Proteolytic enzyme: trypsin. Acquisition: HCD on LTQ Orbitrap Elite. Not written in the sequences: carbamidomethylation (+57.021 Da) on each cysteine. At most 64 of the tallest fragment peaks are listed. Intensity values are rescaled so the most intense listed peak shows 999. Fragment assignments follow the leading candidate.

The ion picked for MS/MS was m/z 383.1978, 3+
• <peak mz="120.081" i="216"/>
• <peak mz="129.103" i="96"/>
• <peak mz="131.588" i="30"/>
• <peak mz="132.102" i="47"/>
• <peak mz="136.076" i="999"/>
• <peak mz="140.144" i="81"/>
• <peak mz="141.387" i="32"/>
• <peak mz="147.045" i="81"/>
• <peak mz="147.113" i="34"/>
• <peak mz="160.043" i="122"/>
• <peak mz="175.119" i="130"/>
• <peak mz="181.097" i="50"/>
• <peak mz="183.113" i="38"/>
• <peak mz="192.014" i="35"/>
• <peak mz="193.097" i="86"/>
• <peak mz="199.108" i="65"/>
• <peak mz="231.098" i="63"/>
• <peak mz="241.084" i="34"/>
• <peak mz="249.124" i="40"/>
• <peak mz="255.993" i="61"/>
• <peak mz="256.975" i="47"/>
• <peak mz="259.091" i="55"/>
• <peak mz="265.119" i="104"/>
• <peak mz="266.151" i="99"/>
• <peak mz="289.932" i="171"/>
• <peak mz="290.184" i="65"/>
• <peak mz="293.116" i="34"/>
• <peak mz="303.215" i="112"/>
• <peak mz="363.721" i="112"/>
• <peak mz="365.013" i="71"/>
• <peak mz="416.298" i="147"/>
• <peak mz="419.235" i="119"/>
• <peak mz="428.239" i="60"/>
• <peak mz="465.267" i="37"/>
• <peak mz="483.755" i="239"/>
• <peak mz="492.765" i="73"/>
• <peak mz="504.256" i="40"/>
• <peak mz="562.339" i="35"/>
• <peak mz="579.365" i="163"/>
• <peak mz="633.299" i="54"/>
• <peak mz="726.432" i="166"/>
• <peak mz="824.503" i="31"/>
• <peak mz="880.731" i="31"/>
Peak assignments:
Y immonium	136.076
y(7)-H2O++	483.755
F immonium	120.081
y(5)	726.432
y(4)	579.365
y(3)	416.298
y(1)	175.119
y(6)-H2O++	419.235
y(2)	303.215
y(5)++	363.721
a(2)	265.119
y(7)++	492.765
y(4)++	290.184
internal EE-CO	231.098
y(6)++	428.239
internal EE	259.091
y(4)-NH3	562.339
internal EE-H2O	241.084
b(2)	293.116
Putative peptide: YEEFYLKR (prob. 99%)
Modified residues: none
Elemental formula: C55H78N12O15
Calculated mass: 1146.5710 Da
Matched intensity: 66%
Bond coverage: 7 of 7
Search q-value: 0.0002
Neutral mass: 1146.572 Da
Order not fixed by the main ion series: none